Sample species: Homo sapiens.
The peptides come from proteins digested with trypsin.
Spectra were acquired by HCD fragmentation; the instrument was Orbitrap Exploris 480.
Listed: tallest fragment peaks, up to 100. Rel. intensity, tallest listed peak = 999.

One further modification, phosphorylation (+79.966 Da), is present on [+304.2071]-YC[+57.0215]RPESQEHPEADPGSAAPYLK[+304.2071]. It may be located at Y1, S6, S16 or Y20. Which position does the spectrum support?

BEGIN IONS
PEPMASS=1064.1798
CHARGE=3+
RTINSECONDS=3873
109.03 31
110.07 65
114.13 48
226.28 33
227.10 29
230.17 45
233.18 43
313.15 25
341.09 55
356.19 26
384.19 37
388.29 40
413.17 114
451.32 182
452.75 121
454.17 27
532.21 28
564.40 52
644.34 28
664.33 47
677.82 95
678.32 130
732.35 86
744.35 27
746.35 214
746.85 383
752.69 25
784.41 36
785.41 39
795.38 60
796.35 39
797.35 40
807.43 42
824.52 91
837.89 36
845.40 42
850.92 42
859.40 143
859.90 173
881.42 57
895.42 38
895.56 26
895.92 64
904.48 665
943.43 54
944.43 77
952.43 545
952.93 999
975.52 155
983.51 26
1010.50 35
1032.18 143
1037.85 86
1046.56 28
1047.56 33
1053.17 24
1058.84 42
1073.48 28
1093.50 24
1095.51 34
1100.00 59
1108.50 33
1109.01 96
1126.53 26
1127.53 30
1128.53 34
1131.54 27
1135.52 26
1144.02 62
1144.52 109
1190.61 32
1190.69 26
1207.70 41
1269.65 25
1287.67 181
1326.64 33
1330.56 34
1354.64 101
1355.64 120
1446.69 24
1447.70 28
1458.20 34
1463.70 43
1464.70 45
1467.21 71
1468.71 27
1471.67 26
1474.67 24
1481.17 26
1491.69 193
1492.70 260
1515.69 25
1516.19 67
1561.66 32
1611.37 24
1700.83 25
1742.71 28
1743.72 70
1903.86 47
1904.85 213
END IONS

[+304.2071]-YC[+57.0215]RPESQEHPEADPGSAAPY[+79.9663]LK[+304.2071], with Y20 as the site. The observation of y4++ at 452.75, y4 at 904.48 and y5 at 975.52 is consistent with Y20 and inconsistent with S16. b9++ at 746.35, y4 at 904.48 and b13++ at 952.43: consistent with Y20, not with S6. A modification at Y20 accounts for b9++ at 746.35, y4 at 904.48 and b13++ at 952.43, whereas one at Y1 does not.

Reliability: 99%
What each peak is: b13++ isotope = 952.93, y4 = 904.48, b13++ = 952.43, b9++ isotope = 746.85, b9 isotope = 1492.70, b9++ = 746.35, b9 = 1491.69, y1 = 451.32, y9 = 1287.67, b11++ isotope = 859.90, y5 = 975.52, b11++ = 859.40, b8++ isotope = 678.32, y4++ = 452.75, b8 isotope = 1355.64, PEAD internal = 413.17, b18++ isotope = 1144.52, b8 = 1354.64, b8++ = 677.82, imm. H = 110.07, b18++ = 1144.02, b13-H2O++ = 943.43, y2 = 564.40, b13 = 1903.86, a9 isotope = 1464.70, a9 = 1463.70, y3 = 807.43, PGSAA internal = 384.19, b3 = 784.41, b5 = 1010.50, a8 = 1326.64, b17++ = 1108.50, y6 isotope = 1047.56, y8 = 1190.61, y9++ = 644.34, y6 = 1046.56, PY[+79.9663]L internal = 454.17, b18-NH3++ = 1135.52, y9-H2O = 1269.65, PGSA internal = 313.15, b9-NH3 = 1474.67